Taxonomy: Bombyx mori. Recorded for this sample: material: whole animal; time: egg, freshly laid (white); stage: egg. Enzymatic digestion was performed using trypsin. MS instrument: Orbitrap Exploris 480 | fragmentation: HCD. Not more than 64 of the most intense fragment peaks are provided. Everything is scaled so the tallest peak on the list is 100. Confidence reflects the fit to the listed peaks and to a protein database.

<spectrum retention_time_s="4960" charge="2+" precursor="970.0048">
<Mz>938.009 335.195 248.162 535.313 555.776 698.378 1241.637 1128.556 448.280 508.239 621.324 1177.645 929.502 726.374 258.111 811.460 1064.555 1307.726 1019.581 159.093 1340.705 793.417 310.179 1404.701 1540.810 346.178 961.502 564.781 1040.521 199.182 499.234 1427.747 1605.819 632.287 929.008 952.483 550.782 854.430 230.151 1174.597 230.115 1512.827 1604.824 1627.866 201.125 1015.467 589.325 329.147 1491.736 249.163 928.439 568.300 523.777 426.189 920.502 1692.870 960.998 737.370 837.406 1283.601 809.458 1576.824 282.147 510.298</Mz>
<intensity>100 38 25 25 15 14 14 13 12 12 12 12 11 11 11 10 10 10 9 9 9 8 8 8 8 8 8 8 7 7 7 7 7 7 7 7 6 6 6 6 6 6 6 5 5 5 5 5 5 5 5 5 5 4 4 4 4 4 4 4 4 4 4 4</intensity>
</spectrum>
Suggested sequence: [Carbamidomethyl]-AEAM[Oxidation]RPAQSILYSLSTK
Probability: 40%
Also possible: AE[Carbamidomethyl]AM[Oxidation]RPAQSILYSLSTK 30%
The site of the modification is ambiguous.
Peak identities for the leading candidate: 201.13 internal SI, 230.12 a2+, 230.15 y2-H2O+, 248.16 y2+, 258.11 b2+, 329.15 b3+, 335.20 y3+, 448.28 y4+, 499.23 b9-H2O++, 508.24 b9++, 535.31 y5+, 555.78 b10-H2O++, 564.78 b10++, 621.32 b11++, 632.29 b5+, 698.38 y6+, 737.37 b13-H2O++, 811.46 y7+, 928.44 b8+, 938.01 precursor-CH4SO++, 961.00 precursor-H2O++, 961.50 precursor-NH3++, 1015.47 b9+, 1064.56 b10-CH4SO+, 1128.56 b10+, 1177.65 b11-CH4SO+, 1241.64 b11+, 1307.73 y12+, 1340.71 b12-CH4SO+, 1404.70 b12+, 1427.75 b13-CH4SO+, 1491.74 b13+, 1576.82 a14+, 1604.82 b14+, 1605.82 b14+ isotope, 1627.87 b15-CH4SO+